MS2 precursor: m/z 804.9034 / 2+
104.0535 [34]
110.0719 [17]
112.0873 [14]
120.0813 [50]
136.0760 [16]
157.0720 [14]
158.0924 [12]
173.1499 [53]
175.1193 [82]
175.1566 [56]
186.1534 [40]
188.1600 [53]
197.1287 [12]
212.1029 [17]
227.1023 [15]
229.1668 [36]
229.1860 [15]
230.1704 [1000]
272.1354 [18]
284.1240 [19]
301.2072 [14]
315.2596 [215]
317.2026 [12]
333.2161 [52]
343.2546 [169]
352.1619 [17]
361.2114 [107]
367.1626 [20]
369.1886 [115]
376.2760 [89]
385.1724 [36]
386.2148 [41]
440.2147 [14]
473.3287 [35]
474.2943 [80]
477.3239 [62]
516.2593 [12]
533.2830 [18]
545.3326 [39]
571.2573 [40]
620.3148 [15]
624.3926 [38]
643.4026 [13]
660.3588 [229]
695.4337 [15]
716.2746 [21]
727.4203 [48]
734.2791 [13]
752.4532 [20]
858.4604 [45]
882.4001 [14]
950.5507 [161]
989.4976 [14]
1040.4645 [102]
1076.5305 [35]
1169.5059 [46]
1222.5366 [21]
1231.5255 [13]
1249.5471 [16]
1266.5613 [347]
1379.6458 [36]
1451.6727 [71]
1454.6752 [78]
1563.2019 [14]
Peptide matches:
1) (+229.16)-LPEGTMMSFPNR [99%]
PTMs: a TMT 6/10/11-plex tag on the N-terminus
Chemical formula: C67[13C]4H114N17[15N]O20S2
Theoretical neutral mass: 1607.8003 Da
Precursor error: -5.0 ppm
Intensity explained: 60%
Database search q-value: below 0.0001
Protein match: Galectin (lgals2b, A0AB32TSX7)
Species: Danio rerio
Observed mass: 1607.792 Da
Stretches of unproven order: G4-T5, P10-N11
Annotation: tag ion = 230.1704, y11 = 1266.5613, a1 = 315.2596, b1 = 343.2546, y3-NH3 = 369.1886, y9 = 1040.4645, y1 = 175.1193, imm(F) = 120.0813, b5 = 727.4203, y10 = 1169.5059, b6 = 858.4604, y3 = 386.2148, int. PEGT = 385.1724, b8 = 1076.5305, imm(M) = 104.0535, int. PEG = 284.1240, y2-NH3 = 272.1354, y4 = 533.2830, y5 = 620.3148, imm(R-NH3) = 112.0873, y7 = 882.4001, b7 = 989.4976, y1-NH3 = 158.0924, y4-NH3 = 516.2593
Likely interfering peptide: (+229.16)-MLADPTGAFTK(+229.16) [z=2] - y1 = 376.2760, b2 = 474.2943, y2 = 477.3239, b3 = 545.3326, y3 = 624.3926, b4 = 660.3588, y4 = 695.4337, y5 = 752.4532, y7 = 950.5507

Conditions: This one is from Danio rerio. Conditions of this sample: material: testis; time: 21 days exposure. The sample was digested using trypsin. Recorded on Q Exactive.